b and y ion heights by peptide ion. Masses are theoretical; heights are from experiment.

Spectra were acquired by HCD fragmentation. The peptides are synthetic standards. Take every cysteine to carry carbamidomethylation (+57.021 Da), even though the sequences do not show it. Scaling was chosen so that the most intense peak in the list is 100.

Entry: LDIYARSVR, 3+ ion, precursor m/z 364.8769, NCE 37
175.119 100 y1
229.118 33 b2
259.164 4 y4++
274.187 9 y2
294.682 18 y5++
361.219 36 y3
376.214 47 y6++
432.756 95 y7++
459.756 5 b8++
490.270 47 y8++
517.320 1 y4
588.358 5 y5
751.421 5 y6

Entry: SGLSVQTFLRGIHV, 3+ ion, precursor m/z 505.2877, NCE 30
118.086 1 y1
145.061 11 b2
255.145 23 y2
258.145 14 b3
345.177 5 b4
421.256 1 y7++
425.251 3 y4
471.780 9 y8++
535.809 34 y9++
581.352 4 y5
585.343 30 y10++
628.859 100 y11++
685.401 14 y12++
694.436 5 y6
713.912 11 y13++
841.504 6 y7
942.552 12 y8
1070.611 7 y9

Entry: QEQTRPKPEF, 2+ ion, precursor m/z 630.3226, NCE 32
166.086 7 y1
258.108 19 b2
295.129 5 y2
386.167 3 b3
392.182 100 y3
483.262 7 b8++
501.772 10 y8++
520.277 3 y4
547.783 29 b9++
566.293 10 y9++
617.329 14 y5
643.316 19 b5
740.369 19 b6
773.430 10 y6
868.464 86 b7
874.478 24 y7
1002.537 50 y8
1131.579 19 y9

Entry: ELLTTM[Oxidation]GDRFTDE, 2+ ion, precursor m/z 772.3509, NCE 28
148.060 20 y1
243.134 100 b2
263.087 31 y2
356.218 25 b3
364.135 10 y3
457.266 12 b4
493.698 3 y8++
511.203 5 y4
544.222 20 y9++
558.313 3 b5
590.787 3 b10++
594.745 13 y10++
641.311 3 b11++
651.288 25 y11++
667.305 15 y5
698.824 6 b12++
707.830 4 y12++
782.332 8 y6
839.353 55 y7
986.388 49 y8
1033.498 8 b9
1087.436 67 y9
1180.567 7 b10
1188.484 83 y10
1281.614 6 b11
1301.568 23 y11

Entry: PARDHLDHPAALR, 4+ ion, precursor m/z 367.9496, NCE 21
169.097 4 b2
175.119 3 y1
220.616 6 b4++
264.169 100 y5++
288.203 1 y2
289.146 4 b5++
314.823 7 b8+++
332.698 3 y6++
343.858 3 y9+++
359.240 27 y3
370.853 4 b10+++
390.212 3 y7++
403.201 13 b7++
430.277 28 y4
434.234 1 y11+++
440.225 4 b4
446.754 4 y8++
457.913 28 y12+++
471.731 54 b8++
515.283 4 y9++
527.330 16 y5
577.284 3 b5
690.368 4 b6
805.395 21 b7

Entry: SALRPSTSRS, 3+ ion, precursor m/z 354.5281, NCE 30
106.050 1 y1
159.076 8 b2
317.661 5 y6++
349.183 2 y3
395.712 10 y7++
428.262 1 b4
450.231 3 y4
452.254 100 y8++
478.767 3 b9++
487.773 46 y9++
537.263 4 y5
634.315 26 y6

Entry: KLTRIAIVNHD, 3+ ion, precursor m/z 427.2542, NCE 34
134.045 100 y1
242.186 3 b2
271.104 55 y2
342.232 5 b6++
385.147 17 y3
398.774 8 b7++
448.308 3 b8++
484.215 9 y4
505.329 5 b9++
519.788 35 y9++
576.330 69 y10++
597.299 6 y5
668.336 5 y6
796.540 3 b7
895.609 3 b8

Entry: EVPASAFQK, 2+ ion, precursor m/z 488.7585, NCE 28
147.113 3 y1
229.118 7 b2
275.171 1 y2
326.171 6 b3
374.703 100 y7++
422.240 2 y3
493.277 2 y4
580.309 14 y5
651.346 16 y6
748.399 43 y7

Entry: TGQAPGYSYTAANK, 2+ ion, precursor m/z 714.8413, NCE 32
147.113 4 y1
159.076 10 b2
261.156 6 y2
287.135 66 b3
332.193 4 y3
358.172 30 b4
403.230 8 y4
504.278 9 y5
536.259 30 y10++
571.777 5 y11++
667.341 6 y6
754.373 11 y7
917.436 6 y8
925.405 4 b9
974.458 12 y9
1071.510 100 y10
1142.548 15 y11

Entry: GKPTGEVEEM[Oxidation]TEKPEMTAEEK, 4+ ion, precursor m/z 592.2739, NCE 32
147.113 24 y1
186.124 64 b2
203.103 4 y3++
238.621 2 y4++
276.155 44 y2
285.648 5 b6++
289.145 4 y5++
335.182 4 b7++
354.665 2 y6++
384.224 6 b4
399.703 3 b8++
405.198 12 y3
441.246 8 b5
464.225 2 b9++
467.713 18 y8++
476.235 24 y4
480.551 3 y12+++
531.760 26 y9++
537.742 2 b10++
570.288 77 b6
577.283 39 y5
588.266 4 b11++
596.282 10 y10++
597.271 4 b16+++
646.806 48 y11++
669.357 41 b7
708.323 20 y6
720.323 48 y12++
727.657 8 y19+++
784.845 41 y13++
798.399 20 b8
829.883 4 b15++
837.366 7 y7
849.366 33 y14++
895.403 2 b16++
898.900 8 y15++
927.442 10 b9
934.419 100 y8
991.932 4 y17++
1042.456 6 y18++
1062.514 17 y9
1191.556 4 y10
1292.604 6 y11
1304.568 2 b12

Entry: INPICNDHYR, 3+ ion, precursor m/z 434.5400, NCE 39
175.119 48 y1
228.134 16 b2
238.124 10 y3++
338.182 42 y2
352.659 3 y5++
432.674 26 y6++
475.241 100 y3
489.217 6 y7++
537.743 2 y8++
590.268 15 y4
704.311 34 y5
864.342 97 y6
977.426 27 y7

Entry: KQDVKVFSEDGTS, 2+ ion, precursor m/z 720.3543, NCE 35
106.050 31 y1
207.098 81 y2
257.161 38 b2
264.119 8 y3
372.188 81 b3
379.146 8 y4
471.256 100 b4
508.189 15 y5
531.285 19 b9++
588.798 27 b10++
595.221 12 y6
599.351 58 b5
617.309 15 b11++
667.833 8 b12++
698.420 54 b6
742.289 15 y7
841.357 12 y8
845.488 35 b7
932.520 15 b8
969.452 23 y9
1061.563 27 b9
1068.521 12 y10
1176.589 8 b10
1183.548 19 y11
1233.611 12 b11